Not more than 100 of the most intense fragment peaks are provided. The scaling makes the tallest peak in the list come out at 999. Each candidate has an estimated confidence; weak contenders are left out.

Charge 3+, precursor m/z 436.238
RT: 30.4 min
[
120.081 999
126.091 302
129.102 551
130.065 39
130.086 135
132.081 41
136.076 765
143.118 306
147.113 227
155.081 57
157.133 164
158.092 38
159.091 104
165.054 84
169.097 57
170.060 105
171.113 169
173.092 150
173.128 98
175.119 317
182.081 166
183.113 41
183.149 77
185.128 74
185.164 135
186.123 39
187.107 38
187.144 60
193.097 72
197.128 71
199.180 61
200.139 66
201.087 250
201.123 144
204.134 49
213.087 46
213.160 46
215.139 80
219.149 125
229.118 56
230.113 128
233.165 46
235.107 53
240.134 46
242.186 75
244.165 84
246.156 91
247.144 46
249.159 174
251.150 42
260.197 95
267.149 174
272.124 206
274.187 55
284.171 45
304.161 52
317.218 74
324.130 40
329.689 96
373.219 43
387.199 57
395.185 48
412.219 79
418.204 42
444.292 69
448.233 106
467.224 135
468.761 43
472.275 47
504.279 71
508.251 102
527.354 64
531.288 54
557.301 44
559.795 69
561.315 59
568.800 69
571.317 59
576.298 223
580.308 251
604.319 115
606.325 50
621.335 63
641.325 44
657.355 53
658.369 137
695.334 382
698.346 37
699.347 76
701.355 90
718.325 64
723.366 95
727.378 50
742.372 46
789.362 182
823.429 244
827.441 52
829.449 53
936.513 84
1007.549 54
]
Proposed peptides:
* VAEALKDIYER (0.99)
Calculated monoisotopic mass: 1305.6929 Da; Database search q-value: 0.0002; Order not fixed by the main ion series: none
What each peak is: 136.076: imm Y; 695.334: y5+; 175.119: y1+; 143.118: a2+; 580.308: y4+; 823.429: y6+; 272.124: int(AEA); 171.113: b2+; 467.224: y3+; 604.319: y10++; 936.513: y7+; 412.219: y6++; 504.279: y8++; 568.800: y9++; 559.795: y9-H2O++; 1007.549: y8+; 304.161: y2+; 468.761: y7++; 158.092: y1-NH3+

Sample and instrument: Enzymatic digestion was performed using trypsin. Instrument used: Orbitrap Fusion. Fragmentation used: HCD.